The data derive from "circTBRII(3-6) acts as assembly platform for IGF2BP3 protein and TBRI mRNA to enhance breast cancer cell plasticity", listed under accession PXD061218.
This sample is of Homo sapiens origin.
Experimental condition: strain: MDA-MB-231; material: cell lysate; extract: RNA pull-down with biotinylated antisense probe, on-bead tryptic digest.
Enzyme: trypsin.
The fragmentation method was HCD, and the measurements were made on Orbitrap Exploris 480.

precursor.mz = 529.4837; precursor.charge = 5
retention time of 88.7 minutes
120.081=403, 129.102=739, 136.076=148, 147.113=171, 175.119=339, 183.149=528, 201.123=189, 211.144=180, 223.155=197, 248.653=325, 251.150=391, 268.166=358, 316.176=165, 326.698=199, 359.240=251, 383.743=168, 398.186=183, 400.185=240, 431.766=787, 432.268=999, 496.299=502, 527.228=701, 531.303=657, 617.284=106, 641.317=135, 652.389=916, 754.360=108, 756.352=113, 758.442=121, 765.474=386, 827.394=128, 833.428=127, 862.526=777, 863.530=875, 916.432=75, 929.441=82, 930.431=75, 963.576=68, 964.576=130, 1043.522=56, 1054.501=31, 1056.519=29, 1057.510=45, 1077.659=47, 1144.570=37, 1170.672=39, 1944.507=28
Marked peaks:
652.39  y6
431.77  y8(2+)
862.53  y8
527.23  b4
183.15  internal PL-CO
496.30  y4
251.15  b2
765.47  y7
268.17  internal PLG
175.12  y1
248.65  y4(2+)
359.24  y3
326.70  y6(2+)
223.16  a2
398.19  b3
211.14  internal PL
754.36  b6
963.58  y9
Top candidate: HLM[Oxidation]ELNALDKQEELTPLGVHLAR 99%
Mods: oxidation on M3; Elemental formula: C115H191N33O36S; Calculated mass: 2642.3850 Da; Precursor mass error: -1.1 ppm; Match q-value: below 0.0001; Taxon: Homo sapiens; Measured neutral mass: 2642.382 Da